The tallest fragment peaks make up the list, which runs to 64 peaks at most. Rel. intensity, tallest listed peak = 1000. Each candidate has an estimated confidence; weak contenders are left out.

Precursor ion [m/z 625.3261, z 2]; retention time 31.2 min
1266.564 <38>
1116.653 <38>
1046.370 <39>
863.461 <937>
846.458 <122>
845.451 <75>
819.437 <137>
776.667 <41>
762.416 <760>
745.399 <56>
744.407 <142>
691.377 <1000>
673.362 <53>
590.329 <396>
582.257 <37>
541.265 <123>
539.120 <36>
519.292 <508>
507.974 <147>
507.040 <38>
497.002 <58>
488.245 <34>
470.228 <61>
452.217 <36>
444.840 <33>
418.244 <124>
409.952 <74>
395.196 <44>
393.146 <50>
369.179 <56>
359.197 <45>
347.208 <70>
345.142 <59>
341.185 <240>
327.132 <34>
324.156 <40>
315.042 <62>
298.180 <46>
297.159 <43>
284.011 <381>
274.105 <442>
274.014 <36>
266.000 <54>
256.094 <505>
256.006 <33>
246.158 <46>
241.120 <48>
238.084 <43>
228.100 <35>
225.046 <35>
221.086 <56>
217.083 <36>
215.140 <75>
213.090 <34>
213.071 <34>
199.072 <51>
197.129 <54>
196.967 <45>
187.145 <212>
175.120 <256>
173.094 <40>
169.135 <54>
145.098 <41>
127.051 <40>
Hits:
#1 GDTLTATATATAR (confidence 0.99)
Calculated mass: 1248.6310 Da
Error: +5.3 ppm
Intensity explained: 70%
Bond coverage: 10 of 12
Source protein: Intercellular adhesion molecule 3 (ICAM3, P32942)
Location: 271-283
Taxon: Homo sapiens
Fragment matches: y7 at 691.377, y9 at 863.461, y8 at 762.416, y5 at 519.292, b3-H2O at 256.094, b3 at 274.105, y6 at 590.329, y1 at 175.120, int TL-CO at 187.145, y8-H2O at 744.407, y4 at 418.244, b6-H2O at 541.265, int TL at 215.140, y9-H2O at 845.451, y3 at 347.208, b5-H2O at 470.228, b4-H2O at 369.179, int TL-H2O at 197.129, y7-H2O at 673.362, int DT-H2O at 199.072, y2 at 246.158, int TA-CO at 145.098, int TA at 173.094, int DT at 217.083

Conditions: This one is from Homo sapiens. Fragment ions were generated by HCD.